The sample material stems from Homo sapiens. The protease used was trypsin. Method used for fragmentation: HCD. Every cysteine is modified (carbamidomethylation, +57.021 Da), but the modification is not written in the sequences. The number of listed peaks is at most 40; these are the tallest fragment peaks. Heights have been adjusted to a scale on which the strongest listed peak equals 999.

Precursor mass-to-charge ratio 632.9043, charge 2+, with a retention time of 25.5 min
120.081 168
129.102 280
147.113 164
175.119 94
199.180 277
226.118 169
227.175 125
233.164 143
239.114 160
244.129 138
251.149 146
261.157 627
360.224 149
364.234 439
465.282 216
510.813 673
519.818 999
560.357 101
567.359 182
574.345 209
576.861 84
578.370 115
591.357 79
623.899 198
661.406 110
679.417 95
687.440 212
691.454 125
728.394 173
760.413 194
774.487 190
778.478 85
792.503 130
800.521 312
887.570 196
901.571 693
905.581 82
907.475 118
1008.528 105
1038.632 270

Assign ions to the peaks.
129.10 [y1-18] | 147.11 [y1] | 199.18 [a2] | 227.18 [b2] | 239.11 [int. HT] | 244.13 [y2-17] | 251.15 [int. LH] | 261.16 [y2] | 360.22 [y3] | 364.23 [b3] | 465.28 [b4] | 510.81 [y9-18^2+] | 519.82 [y9^2+] | 560.36 [b5-18] | 567.36 [y10-18^2+] | 578.37 [b5] | 623.90 [precursor-18^2+] | 687.44 [y6] | 691.45 [b6] | 774.49 [b7-18] | 792.50 [b7] | 800.52 [y7] | 887.57 [b8-18] | 901.57 [y8] | 905.58 [b8] | 1038.63 [y9]

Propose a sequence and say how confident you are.
ILHTLLTLVNK
Probability: 0.99

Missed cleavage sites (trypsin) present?
No, none.

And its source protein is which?
Neurofibromin (NF1, P21359), residues 2412 to 2422.

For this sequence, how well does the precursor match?
Referenced to the computed m/z of 632.9030, the error is +2.0 ppm.